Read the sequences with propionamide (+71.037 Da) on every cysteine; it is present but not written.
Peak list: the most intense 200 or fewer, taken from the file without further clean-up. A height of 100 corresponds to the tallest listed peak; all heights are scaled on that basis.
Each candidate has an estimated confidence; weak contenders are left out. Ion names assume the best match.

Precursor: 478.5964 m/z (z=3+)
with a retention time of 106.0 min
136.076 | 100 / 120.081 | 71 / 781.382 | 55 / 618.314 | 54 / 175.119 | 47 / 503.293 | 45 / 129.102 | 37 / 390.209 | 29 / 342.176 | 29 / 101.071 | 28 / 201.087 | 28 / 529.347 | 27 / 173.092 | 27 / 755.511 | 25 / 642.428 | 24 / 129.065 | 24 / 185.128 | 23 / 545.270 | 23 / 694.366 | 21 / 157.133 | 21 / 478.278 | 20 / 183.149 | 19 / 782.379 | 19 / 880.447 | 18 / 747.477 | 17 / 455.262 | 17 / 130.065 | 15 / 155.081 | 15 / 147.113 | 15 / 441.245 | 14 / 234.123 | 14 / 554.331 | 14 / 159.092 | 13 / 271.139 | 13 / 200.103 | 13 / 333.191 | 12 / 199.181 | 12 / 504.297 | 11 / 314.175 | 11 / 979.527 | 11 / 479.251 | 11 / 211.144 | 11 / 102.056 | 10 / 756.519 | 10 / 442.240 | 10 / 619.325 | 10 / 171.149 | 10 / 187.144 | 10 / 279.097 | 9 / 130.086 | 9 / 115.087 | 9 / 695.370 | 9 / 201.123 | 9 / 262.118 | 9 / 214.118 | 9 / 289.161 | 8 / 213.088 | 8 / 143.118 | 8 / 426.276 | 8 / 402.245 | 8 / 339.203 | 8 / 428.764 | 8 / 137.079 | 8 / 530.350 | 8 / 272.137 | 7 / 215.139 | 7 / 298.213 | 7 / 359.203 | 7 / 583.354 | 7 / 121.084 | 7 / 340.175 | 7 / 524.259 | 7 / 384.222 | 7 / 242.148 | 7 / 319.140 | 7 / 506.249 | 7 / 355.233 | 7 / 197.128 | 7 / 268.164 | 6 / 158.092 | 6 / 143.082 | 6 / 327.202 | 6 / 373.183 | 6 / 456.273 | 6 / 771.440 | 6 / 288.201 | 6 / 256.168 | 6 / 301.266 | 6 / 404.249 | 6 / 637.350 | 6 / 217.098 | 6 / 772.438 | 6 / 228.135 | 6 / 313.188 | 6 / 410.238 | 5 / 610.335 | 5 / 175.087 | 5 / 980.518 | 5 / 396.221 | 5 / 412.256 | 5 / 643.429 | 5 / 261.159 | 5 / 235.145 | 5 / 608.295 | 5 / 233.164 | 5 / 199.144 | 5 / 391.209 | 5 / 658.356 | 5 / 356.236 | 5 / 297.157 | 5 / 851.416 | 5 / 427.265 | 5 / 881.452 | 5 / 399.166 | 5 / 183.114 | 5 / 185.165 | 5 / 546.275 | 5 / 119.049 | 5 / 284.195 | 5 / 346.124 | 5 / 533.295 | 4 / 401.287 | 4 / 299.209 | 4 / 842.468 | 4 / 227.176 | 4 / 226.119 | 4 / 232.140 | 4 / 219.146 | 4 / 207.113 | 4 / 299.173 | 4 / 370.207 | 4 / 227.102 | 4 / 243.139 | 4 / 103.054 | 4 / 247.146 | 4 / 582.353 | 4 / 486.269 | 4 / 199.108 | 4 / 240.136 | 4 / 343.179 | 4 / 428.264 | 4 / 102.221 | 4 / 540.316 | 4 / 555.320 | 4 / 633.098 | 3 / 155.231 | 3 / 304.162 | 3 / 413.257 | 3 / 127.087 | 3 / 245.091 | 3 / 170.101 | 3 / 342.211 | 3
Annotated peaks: 175.119 [y1], 289.161 [y2], 390.209 [y3], 503.293 [y4], 618.314 [y5], 781.382 [y6], 880.447 [y7], 979.527 [y8], 129.065 [b2], 200.103 [b3], 271.139 [b4], 342.176 [b5], 455.262 [b6], 554.331 [b7], 158.092 [y1-NH3], 272.137 [y2-NH3], 373.183 [y3-NH3], 486.269 [y4-NH3], 101.071 [a2], 427.265 [a6], 214.118 [internal AAA], 284.195 [internal AIV], 327.202 [internal AAAI], 355.233 [internal AAIV], 136.076 [imm. Y], 137.079 [imm. Y iso1], 343.179 [b5 iso1], 391.209 [y3 iso1], 504.297 [y4 iso1], 782.379 [y6 iso1], 881.452 [y7 iso1]
Potential peptides:
#1 GAAAAIVVYDITNR: 99%
Formula: C63H104N18O20 | Calculated mass: 1432.7674 Da | Precursor error: -0.0 ppm | Share of listed intensity explained: 36% | Cleavages seen: 12 of 13 | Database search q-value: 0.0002 | Protein match: Uncharacterized protein (PANT1444_LOCUS11823, A0A7S0EQE2) | Neutral mass: 1432.767 Da | Residues whose order the peaks leave open: G1-A2

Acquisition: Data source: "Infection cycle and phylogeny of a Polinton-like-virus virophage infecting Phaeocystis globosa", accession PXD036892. Sample details: method: Q Exactive HF. Digested with trypsin. The method of fragmentation was HCD.